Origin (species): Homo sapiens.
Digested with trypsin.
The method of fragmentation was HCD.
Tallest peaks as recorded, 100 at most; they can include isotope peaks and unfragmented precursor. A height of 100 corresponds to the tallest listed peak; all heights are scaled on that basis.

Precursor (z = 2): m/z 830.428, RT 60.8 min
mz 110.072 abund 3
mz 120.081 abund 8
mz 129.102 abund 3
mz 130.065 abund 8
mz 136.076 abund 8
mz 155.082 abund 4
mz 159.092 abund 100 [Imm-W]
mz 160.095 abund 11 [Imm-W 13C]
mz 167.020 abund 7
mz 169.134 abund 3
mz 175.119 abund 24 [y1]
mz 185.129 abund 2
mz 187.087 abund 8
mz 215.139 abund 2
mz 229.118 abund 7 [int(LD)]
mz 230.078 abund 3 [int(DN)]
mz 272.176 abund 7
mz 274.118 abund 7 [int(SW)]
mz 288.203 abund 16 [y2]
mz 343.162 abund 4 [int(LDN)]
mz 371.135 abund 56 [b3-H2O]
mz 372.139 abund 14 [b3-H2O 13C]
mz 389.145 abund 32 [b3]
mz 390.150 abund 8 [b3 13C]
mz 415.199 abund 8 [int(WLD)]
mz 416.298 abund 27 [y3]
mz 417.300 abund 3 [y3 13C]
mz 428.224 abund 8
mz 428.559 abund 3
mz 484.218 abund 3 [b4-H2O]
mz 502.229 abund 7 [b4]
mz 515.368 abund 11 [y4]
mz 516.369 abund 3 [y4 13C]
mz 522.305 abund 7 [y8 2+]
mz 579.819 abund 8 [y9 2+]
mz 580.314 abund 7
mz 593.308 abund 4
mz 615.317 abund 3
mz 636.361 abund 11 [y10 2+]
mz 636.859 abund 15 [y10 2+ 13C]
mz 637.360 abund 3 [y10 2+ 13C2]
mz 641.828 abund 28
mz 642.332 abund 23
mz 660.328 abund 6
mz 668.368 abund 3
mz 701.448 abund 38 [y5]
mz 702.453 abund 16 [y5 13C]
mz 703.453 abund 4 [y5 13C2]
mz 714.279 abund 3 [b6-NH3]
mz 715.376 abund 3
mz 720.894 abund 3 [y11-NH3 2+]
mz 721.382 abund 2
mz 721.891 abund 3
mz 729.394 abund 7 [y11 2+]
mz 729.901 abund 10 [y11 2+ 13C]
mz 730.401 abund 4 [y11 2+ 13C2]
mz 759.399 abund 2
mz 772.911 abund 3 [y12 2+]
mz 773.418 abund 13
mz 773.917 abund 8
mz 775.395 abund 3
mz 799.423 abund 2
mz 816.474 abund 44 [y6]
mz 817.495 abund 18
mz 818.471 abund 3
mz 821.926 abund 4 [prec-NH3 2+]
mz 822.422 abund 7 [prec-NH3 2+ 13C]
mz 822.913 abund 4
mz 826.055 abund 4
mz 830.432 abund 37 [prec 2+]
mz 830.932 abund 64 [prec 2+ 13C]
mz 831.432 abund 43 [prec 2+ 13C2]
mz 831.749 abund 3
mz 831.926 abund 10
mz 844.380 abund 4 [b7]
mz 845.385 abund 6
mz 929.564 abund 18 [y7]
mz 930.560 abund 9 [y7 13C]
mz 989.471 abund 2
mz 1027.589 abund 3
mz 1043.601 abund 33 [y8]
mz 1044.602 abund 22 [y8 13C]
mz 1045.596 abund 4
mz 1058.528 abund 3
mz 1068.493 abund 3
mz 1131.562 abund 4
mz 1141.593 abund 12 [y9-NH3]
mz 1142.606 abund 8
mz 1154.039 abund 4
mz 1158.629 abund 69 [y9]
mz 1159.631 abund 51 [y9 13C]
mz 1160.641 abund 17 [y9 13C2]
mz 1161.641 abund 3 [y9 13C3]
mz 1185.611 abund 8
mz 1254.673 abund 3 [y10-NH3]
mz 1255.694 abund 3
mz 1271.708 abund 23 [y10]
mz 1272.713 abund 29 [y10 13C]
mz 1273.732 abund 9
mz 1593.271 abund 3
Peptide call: DSWLDNIDWVKIR
Assignment confidence: 0.99
Modified residues: none
Monoisotopic mass: 1658.8417 Da
Precursor neutral mass: 1658.841 Da
Residues whose order the peaks leave open: none